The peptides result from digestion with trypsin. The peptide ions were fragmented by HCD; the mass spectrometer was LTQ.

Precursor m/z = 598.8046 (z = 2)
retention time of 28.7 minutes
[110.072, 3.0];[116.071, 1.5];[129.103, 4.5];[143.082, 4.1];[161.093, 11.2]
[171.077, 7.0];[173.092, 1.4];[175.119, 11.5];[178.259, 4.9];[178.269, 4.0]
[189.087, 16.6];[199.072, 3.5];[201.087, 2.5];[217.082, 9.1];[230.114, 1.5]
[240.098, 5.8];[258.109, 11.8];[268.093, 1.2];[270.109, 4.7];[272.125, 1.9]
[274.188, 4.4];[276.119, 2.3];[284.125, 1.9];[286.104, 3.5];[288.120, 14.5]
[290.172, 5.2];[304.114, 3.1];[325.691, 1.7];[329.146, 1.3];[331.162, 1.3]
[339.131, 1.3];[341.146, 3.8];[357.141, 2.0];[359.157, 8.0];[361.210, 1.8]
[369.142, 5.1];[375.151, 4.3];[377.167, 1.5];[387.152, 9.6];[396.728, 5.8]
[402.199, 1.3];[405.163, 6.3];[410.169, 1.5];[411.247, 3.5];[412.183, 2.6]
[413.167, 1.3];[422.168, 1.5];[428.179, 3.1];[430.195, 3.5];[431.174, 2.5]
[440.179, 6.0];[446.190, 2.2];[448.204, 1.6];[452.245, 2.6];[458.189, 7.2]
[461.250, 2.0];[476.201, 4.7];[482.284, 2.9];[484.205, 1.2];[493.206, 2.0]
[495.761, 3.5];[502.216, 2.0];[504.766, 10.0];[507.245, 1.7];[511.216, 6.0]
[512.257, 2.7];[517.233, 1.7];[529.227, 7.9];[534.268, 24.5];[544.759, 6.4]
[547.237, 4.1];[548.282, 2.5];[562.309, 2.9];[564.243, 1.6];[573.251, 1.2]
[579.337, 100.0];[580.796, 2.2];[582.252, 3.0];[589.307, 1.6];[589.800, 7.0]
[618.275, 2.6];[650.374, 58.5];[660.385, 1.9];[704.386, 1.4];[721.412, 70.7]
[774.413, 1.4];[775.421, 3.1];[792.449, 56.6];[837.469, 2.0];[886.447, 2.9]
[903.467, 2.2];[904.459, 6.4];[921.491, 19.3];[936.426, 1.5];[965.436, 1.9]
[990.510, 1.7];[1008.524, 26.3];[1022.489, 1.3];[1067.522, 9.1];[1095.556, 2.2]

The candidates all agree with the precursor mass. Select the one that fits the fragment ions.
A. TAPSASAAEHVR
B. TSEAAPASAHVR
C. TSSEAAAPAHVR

C
Ion types: b and y; matched: 7 for A, 10 for B and 24 for C.

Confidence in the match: 99%
Annotated peaks: 110.072 (immonium H), 143.082 (int(AA)), 161.093 (a2), 171.077 (b2-H2O), 173.092 (int(EA-CO)), 175.119 (y1), 189.087 (b2), 199.072 (int(SE-H2O)), 201.087 (int(EA)), 217.082 (int(SE)), 258.109 (b3-H2O), 270.109 (int(SEA-H2O)), 272.125 (int(EAA)), 274.188 (y2), 276.119 (b3), 286.104 (int(SSE-H2O)), 288.120 (int(SEA)), 304.114 (int(SSE)), 325.691 (y6++), 359.157 (int(SEAA)), 361.210 (y7++), 375.151 (int(SSEA)), 377.167 (a4), 387.152 (b4-H2O), 396.728 (y8++), 405.163 (b4), 411.247 (y3), 448.204 (a5), 452.245 (y9-H2O++), 458.189 (b5-H2O), 461.250 (y9++), 476.201 (b5), 482.284 (y4), 495.761 (y10-H2O++), 504.766 (y10++), 529.227 (b6-H2O), 547.237 (b6), 548.282 (y11++), 562.309 (y5-NH3), 579.337 (y5), 589.800 (parent-H2O++), 618.275 (b7), 650.374 (y6), 704.386 (y7-NH3), 721.412 (y7), 775.421 (y8-NH3), 792.449 (y8), 904.459 (y9-NH3), 921.491 (y9), 990.510 (y10-H2O), 1008.524 (y10), 1022.489 (b11), 1095.556 (y11)